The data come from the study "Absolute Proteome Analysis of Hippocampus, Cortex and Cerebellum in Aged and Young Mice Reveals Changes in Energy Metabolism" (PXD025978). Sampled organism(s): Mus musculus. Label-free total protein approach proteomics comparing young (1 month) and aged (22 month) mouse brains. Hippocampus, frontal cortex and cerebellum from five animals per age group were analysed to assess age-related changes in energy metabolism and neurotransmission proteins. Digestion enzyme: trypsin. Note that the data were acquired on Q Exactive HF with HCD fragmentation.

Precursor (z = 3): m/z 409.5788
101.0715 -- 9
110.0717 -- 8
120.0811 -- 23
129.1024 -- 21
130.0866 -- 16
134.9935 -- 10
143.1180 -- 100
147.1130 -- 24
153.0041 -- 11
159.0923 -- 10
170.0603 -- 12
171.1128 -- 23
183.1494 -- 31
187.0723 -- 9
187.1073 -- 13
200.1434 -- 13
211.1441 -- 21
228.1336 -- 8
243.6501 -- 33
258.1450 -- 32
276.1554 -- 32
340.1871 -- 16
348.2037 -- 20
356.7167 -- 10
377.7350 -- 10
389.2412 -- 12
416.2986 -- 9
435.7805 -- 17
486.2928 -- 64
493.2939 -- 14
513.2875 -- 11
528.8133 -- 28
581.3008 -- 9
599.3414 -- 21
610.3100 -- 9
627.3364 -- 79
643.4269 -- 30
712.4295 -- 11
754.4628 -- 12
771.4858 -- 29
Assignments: 101.0715 (imm(Q)), 129.1024 (y1-H2O), 130.0866 (y1-NH3), 143.1180 (a2), 147.1130 (y1), 171.1128 (b2), 377.7350 (y6-NH3 2+), 416.2986 (y3), 435.7805 (y7 2+), 493.2939 (y8 2+), 528.8133 (y9 2+), 643.4269 (y5), 754.4628 (y6-NH3), 771.4858 (y6)
Rank 1: GLADVQNLLRK, probability 0.99
PTMs: none | Molecular formula: C53H95N17O16 | Theoretical neutral mass: 1225.7143 Da | Explained intensity: 39% | Cleavages seen: 7 of 10 | Species: Mus musculus